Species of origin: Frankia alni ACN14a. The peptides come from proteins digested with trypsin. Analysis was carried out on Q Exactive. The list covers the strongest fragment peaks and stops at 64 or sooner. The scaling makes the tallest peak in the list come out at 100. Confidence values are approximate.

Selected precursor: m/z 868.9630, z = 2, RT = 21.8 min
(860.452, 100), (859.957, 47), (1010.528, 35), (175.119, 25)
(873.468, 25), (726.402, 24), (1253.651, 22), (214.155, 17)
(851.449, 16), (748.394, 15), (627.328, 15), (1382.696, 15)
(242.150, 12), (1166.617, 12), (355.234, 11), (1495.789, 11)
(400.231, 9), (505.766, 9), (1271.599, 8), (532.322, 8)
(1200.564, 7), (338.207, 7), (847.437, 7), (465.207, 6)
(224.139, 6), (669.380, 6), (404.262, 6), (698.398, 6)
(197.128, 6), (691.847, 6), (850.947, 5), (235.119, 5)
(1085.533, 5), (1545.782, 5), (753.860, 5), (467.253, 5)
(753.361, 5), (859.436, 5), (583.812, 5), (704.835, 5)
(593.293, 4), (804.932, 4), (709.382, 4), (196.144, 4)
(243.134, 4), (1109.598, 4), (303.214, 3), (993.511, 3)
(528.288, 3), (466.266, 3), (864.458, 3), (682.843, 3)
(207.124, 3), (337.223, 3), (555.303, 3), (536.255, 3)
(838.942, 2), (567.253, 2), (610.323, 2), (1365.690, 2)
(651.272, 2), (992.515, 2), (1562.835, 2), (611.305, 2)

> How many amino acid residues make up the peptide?
15 residues.

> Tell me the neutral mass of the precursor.
1735.911 Da, from (m/z − 1.00728) × 2.

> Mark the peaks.
175.119 y1, 214.155 a2, 224.139 b2-H2O, 242.150 b2, 243.134 internal-LE, 303.214 y2, 337.223 b3-H2O, 338.207 b3-NH3, 355.234 b3, 404.262 y3, 466.266 b4-H2O, 467.253 b4-NH3, 505.766 y8 2+, 532.322 y4, 555.303 y9 2+, 583.812 y10 2+, 610.323 b6-H2O, 611.305 b6-NH3, 627.328 y11 2+, 669.380 y5, 682.843 y12-H2O 2+, 691.847 y12 2+, 709.382 b7-H2O, 726.402 y6, 748.394 y13 2+, 804.932 y14 2+, 847.437 b8-NH3, 859.957 precursor-H2O 2+, 860.452 precursor-NH3 2+, 864.458 b8, 873.468 y7, 992.515 y8-H2O, 993.511 b9-H2O, 1010.528 y8, 1109.598 y9, 1166.617 y10, 1253.651 y11, 1382.696 y12, 1495.789 y13, 1545.782 b14-NH3

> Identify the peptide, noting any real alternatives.
- QLLESGVHFGHQTKR, probability 99%

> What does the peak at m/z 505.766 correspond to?
The peak at m/z 505.766 belongs to y8 2+, i.e. the last 8 residues (HFGHQTKR), charge 2+.

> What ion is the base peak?
At m/z 860.452: precursor-NH3 2+, corresponding to the whole peptide after loss of ammonia.

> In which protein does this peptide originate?
Small ribosomal subunit protein uS2 (rpsB, Q0RDQ4), residues 8 to 22.